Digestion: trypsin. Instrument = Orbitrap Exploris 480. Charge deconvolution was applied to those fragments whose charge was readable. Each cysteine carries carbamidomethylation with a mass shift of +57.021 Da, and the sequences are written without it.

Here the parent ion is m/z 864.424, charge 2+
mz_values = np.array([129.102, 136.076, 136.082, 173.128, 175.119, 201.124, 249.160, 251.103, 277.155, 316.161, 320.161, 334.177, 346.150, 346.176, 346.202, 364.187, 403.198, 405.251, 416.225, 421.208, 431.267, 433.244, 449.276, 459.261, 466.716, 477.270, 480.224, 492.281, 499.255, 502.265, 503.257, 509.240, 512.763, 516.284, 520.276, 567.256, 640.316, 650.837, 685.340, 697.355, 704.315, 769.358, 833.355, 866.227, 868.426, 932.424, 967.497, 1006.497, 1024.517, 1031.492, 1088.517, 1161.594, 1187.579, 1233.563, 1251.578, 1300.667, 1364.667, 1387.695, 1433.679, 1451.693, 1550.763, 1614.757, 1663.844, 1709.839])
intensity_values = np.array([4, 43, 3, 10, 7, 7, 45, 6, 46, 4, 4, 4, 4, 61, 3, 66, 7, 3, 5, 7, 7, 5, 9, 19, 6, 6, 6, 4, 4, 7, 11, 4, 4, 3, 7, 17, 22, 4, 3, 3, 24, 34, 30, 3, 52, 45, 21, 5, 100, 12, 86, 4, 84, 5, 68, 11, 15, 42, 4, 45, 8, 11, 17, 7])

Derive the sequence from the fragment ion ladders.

At charge 2+, a precursor m/z of 864.424 gives a neutral mass of 1726.833 Da.

We read the y series from the C-terminus, starting from water plus a proton (19.018):
y1 175.119: +156.101 = R
y(n) 480.224: +305.105 = a stretch of undetermined residues
y(n) 567.256: +87.032 = S
y(n) 704.315: +137.059 = H
y(n) 833.355: +129.040 = E
y(n) 932.424: +99.069 = V
y(n) 1031.492: +99.068 = V
y(n) 1088.517: +57.025 = G
y(n) 1251.578: +163.061 = Y
y(n) 1364.667: +113.089 = L/I
y(n) 1451.693: +87.026 = S
y(n) 1614.757: +163.064 = Y
From the final y ion to the full peptide (MH+): 113.08 = L/I

We read the b series from the N-terminus, starting from a proton (1.007):
b2 277.155: +276.148 = perhaps L/I + Y (order unknown)
b3 364.187: +87.032 = S
b4 477.270: +113.083 = L/I
b6 697.355: +220.085 = perhaps G + Y (order unknown)
b(n) 1161.594: +464.239 = a stretch of undetermined residues

So far the sequence reads LYSLYGVVEHS<305.105>R, with masses in place of the unread parts. Mass does not tell L from I, so L stands for either.

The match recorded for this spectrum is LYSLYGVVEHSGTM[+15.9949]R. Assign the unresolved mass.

305.105: GTM[+15.9949], 305.105 by calculation
Calculated mass 1726.835 Da; observed 1726.833 Da.

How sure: confident, 99%
Assignments:
175.119: y1
480.224: y4
567.256: y5
704.315: y6
833.355: y7
932.424: y8
466.716: y8++
1031.492: y9
1088.517: y10
1251.578: y11
1364.667: y12
1451.693: y13
1614.757: y14
277.155: b2
364.187: b3
477.270: b4
697.355: b6
1161.594: b10
416.225: y4-CH4SO
503.257: y5-CH4SO
640.316: y6-CH4SO
769.358: y7-CH4SO
868.426: y8-CH4SO
967.497: y9-CH4SO
1024.517: y10-CH4SO
1187.579: y11-CH4SO
1233.563: y11-H2O
1300.667: y12-CH4SO
1387.695: y13-CH4SO
1433.679: y13-H2O
1550.763: y14-CH4SO
346.176: b3-H2O
459.261: b4-H2O
249.160: a2
449.276: a4
173.128: SL-CO internal
201.124: SL internal
251.103: YS internal
320.161: YGV internal
334.177: LYG internal
421.208: SLYG internal
433.244: LYGV internal
136.076: Imm-Y